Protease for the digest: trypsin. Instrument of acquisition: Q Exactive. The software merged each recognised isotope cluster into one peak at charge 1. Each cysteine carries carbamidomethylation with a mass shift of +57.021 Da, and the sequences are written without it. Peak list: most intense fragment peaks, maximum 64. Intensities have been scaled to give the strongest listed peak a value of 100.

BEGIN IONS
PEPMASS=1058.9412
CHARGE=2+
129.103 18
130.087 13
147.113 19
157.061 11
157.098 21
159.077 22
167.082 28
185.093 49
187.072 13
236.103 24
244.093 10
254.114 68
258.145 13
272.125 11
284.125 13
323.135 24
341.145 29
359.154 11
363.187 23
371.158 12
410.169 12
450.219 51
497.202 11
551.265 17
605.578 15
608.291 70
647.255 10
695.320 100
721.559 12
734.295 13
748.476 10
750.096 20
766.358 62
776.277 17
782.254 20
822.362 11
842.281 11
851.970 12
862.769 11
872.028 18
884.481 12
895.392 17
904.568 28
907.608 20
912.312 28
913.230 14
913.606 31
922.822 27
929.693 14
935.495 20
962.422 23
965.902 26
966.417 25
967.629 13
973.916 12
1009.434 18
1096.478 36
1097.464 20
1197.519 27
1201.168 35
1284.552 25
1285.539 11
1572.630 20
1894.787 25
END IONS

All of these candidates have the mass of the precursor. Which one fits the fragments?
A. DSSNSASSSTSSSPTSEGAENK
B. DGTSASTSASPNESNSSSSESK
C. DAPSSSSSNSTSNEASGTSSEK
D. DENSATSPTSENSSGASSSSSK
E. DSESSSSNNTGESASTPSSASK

Choice C (DAPSSSSSNSTSNEASGTSSEK).

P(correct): 99%
Annotation:
y1 +K: 147.11
y3 +SE: 363.19
y4 +S: 450.22
y5 +T: 551.27
y6 +G: 608.29
y7 +S: 695.32
y8 +A: 766.36
y9 +E: 895.39
y10 +N: 1009.43
y11 +S: 1096.48
y12 +T: 1197.52
y13 +S: 1284.55
y20²⁺: 965.90
b2 +DA: 187.07
b3 +P: 284.13
b4 +S: 371.16
y1-H2O: 129.10
y1-NH3: 130.09
y2-H2O: 258.15
a2: 159.08
int PSS-H2O: 254.11
int PSS: 272.13
int PSSS: 359.15